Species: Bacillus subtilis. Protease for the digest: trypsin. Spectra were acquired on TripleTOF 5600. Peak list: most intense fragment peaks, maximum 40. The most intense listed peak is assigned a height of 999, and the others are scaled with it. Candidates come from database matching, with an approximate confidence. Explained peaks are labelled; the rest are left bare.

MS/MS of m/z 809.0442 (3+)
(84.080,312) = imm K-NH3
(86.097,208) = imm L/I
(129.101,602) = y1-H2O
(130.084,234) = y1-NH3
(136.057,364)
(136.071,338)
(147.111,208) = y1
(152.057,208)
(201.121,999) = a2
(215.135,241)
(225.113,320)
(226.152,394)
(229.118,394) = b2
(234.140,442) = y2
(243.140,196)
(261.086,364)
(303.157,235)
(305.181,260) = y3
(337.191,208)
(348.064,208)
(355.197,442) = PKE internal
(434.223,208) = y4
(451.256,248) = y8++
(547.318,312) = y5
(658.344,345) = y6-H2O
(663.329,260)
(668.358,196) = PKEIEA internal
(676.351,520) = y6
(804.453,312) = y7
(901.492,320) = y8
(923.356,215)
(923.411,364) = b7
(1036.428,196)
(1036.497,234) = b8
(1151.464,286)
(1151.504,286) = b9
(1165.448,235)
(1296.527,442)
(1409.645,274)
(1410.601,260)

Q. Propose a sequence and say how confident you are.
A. DIMEYRDLDEEDPKEIEASK - 99%

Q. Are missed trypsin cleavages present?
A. 2 (after R6 and K14).

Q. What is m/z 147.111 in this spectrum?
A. The peak at m/z 147.111 comes from y1, that is, the last residue (K), charge 1+.

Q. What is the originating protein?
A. Succinate--CoA ligase [ADP-forming] subunit beta (sucC, P80886), residues 228 to 247.

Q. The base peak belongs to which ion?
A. The peak at m/z 201.121 is the ion a2, which here means the first 2 residues (DI), charge 1+, minus CO.